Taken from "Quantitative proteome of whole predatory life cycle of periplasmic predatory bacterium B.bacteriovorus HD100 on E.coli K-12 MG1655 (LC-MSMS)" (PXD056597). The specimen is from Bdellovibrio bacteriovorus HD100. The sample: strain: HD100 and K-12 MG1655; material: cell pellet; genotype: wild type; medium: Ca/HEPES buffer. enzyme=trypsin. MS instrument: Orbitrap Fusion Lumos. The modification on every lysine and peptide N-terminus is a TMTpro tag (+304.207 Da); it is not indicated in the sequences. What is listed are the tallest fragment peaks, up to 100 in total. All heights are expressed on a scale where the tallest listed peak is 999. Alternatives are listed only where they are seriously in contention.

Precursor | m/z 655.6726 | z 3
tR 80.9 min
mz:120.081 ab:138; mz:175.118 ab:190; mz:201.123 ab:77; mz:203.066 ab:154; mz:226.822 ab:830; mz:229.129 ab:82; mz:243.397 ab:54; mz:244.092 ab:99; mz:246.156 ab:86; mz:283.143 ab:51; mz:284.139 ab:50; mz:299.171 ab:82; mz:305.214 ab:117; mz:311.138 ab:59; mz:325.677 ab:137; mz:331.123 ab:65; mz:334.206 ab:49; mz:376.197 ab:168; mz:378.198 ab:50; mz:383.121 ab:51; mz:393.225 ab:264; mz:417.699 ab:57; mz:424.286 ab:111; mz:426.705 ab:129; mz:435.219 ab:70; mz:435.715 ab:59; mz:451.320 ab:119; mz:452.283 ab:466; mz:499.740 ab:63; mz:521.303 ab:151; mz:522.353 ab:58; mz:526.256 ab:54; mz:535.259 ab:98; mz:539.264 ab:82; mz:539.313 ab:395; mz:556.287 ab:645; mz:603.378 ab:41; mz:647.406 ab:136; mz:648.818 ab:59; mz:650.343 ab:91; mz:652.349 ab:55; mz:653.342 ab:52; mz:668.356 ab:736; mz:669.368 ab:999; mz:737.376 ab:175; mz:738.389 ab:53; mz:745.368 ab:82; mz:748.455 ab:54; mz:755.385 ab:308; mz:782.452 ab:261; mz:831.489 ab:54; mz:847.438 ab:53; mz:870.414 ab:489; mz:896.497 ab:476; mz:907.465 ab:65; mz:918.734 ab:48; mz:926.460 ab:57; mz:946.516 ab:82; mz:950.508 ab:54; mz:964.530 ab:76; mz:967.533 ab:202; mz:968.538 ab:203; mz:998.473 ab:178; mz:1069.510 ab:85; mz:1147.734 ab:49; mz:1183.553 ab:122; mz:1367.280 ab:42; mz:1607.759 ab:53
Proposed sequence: FSESDQANILYFAR
Conf.: 0.80
Also possible: FSESDQANLLYFAR, 0.15
Leucine and isoleucine cannot be told apart here.
Observed mass: 1963.996 Da
Peak identities (best match): 669.368 [y5]; 668.356 [b3]; 556.287 [y4]; 870.414 [b5]; 896.497 [y7]; 452.283 [b1]; 539.313 [b2]; 755.385 [b4]; 393.225 [y3]; 782.452 [y6]; 968.538 [y8 13C]; 967.533 [y8]; 175.118 [y1]; 998.473 [b6]; 737.376 [b4-H2O]; 376.197 [y3-NH3]; 203.066 [int. SD]; 521.303 [b2-H2O]; 120.081 [immonium F]; 1183.553 [b8]; 305.214 [cleaved tag]; 424.286 [a1]; 244.092 [int. DQ]; 650.343 [b3-H2O]; 246.156 [y2]; 1069.510 [b7]; 229.129 [y2-NH3]; 299.171 [int. ANI]; 539.264 [y4-NH3]; 331.123 [int. SDQ]; 311.138 [int. YF]; 652.349 [y5-NH3]; 950.508 [y8-NH3]; 283.143 [int. YF-CO]